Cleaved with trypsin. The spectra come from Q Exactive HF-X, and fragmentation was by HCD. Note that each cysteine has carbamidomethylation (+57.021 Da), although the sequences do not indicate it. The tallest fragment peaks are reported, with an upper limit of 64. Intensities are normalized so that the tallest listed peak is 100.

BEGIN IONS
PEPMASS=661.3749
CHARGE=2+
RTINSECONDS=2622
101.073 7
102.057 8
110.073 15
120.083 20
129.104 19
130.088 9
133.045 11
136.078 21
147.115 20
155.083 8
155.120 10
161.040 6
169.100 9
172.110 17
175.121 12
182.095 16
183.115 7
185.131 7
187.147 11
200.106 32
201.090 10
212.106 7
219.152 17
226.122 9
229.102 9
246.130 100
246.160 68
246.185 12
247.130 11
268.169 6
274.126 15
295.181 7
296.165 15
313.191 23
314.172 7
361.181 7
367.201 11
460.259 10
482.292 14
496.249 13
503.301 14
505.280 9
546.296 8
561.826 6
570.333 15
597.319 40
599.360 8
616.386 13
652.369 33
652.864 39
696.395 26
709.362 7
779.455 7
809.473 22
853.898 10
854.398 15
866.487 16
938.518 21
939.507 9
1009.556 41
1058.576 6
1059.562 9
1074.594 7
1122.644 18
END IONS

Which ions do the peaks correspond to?
175.121 y1 | 246.160 y2 | 460.259 y4 | 597.319 y5 | 696.395 y6 | 809.473 y7 | 938.518 y8 | 1009.556 y9 | 505.280 y9++ | 1122.644 y10 | 561.826 y10++ | 200.106 b2 | 313.191 b3 | 182.095 b2-H2O | 295.181 b3-H2O | 296.165 b3-NH3 | 367.201 b4-NH3 | 496.249 b5-NH3 | 1058.576 b10-H2O | 1059.562 b10-NH3 | 101.073 a1 | 172.110 a2 | 652.369 precursor-H2O++ | 652.864 precursor-NH3++ | 185.131 internal-AI | 201.090 internal-AE | 102.057 imm(E) | 110.073 imm(H)

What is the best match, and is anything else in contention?
QAIAELVHVDAR [99%]